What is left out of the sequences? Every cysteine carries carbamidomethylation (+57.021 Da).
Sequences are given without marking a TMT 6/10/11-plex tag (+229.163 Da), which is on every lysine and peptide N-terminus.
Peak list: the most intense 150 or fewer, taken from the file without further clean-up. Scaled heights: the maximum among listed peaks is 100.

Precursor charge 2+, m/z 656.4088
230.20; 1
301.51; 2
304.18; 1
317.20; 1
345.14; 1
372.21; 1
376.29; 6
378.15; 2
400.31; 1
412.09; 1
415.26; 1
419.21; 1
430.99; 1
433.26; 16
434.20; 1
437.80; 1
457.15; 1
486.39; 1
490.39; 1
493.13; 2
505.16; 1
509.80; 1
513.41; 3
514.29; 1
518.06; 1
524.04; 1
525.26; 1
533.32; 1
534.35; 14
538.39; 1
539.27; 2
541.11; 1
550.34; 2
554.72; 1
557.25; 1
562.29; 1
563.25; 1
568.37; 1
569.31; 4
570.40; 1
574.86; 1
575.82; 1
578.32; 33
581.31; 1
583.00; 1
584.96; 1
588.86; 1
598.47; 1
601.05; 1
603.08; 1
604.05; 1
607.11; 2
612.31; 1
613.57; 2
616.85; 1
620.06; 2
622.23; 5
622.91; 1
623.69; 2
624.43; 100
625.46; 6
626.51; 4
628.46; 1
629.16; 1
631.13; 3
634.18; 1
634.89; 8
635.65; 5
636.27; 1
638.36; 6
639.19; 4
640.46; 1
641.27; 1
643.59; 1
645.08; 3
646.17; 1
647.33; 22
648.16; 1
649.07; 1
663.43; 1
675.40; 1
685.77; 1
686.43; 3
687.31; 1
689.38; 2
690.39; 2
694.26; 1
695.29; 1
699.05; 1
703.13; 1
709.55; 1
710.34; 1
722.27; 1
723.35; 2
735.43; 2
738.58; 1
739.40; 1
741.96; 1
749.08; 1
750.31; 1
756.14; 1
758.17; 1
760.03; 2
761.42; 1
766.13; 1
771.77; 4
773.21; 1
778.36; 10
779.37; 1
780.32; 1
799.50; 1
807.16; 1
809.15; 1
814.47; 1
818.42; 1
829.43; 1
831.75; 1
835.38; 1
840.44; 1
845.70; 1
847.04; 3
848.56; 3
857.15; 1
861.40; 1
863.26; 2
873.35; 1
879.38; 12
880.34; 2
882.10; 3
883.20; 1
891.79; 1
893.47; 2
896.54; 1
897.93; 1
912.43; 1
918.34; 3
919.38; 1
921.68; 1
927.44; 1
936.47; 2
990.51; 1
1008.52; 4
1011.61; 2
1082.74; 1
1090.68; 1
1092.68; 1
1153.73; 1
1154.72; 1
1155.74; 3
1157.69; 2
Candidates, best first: {"AVLIM[Oxidation]YK": "90%"}
Molecular formula: C56[13C]8H108N10[15N]2O14S
Calculated monoisotopic mass: 1310.8038 Da
Precursor mass error: -0.6 ppm
Cleavages seen: 3 of 6
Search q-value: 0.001
From protein: AP-3 complex subunit delta-1 (AP3D1, O14617)
Measured neutral mass: 1310.803 Da
Peak assignments: 376.29 is y(1); 513.41 is b(3); 514.29 is b(3) isotope; 647.33 is parent-H2O++; 686.43 is y(3); 687.31 is y(3) isotope; 936.47 is b(6)

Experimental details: organism=Homo sapiens. Sample conditions: fraction: 5. For digestion, trypsin was used. Acquired on Orbitrap Fusion Lumos with CID. Fragment m/z values are accurate only to about 0.5.